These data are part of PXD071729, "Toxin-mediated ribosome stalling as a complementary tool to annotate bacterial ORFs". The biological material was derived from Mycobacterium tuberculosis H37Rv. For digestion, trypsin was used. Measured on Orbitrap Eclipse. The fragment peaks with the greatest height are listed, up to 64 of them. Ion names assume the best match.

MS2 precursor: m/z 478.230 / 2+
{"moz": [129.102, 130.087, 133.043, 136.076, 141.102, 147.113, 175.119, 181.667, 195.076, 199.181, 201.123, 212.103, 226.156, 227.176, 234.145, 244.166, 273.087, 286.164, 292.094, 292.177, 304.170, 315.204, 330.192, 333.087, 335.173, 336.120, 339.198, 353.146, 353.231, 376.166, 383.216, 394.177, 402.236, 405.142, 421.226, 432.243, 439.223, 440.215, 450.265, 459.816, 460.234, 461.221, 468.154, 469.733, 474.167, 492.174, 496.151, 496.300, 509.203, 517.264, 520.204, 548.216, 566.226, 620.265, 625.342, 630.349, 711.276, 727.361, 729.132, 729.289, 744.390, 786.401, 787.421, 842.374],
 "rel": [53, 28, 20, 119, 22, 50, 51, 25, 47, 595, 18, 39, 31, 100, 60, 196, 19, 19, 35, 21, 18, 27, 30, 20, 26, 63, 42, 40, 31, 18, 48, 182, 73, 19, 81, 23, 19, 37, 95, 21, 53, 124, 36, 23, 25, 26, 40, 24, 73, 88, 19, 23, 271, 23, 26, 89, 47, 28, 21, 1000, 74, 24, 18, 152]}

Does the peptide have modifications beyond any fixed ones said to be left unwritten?
Yes. To report: carbamidomethylation on C6.

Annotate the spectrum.
| m/z | ion |
|---|---|
| 147.113 | y1 +K |
| 234.145 | y2 +S |
| 394.177 | y3 +C(cam) |
| 509.203 | y4 +D |
| 566.226 | y5 +G |
| 729.289 | y6 +Y |
| 842.374 | y7 +I |
| 227.176 | b2 +II |
| 129.102 | y1-H2O |
| 130.087 | y1-NH3 |
| 376.166 | y3-H2O |
| 492.174 | y4-NH3 |
| 548.216 | y5-H2O |
| 711.276 | y6-H2O |
| 199.181 | a2 |
| 333.087 | int(GDC(cam)) |
| 336.120 | int(YGD) |
| 496.151 | int(YGDC(cam)) |
| 133.043 | C(cam) immonium |
| 136.076 | Y immonium |

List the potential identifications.
IIYGDC(cam)SK (0.99)
Probably mixed in: NPNLDSAPK (2+, m/z 478.25): b2 212.103, y2 244.166, y3 315.204, y4 402.236, y5 517.264, y6 630.349, y7 744.390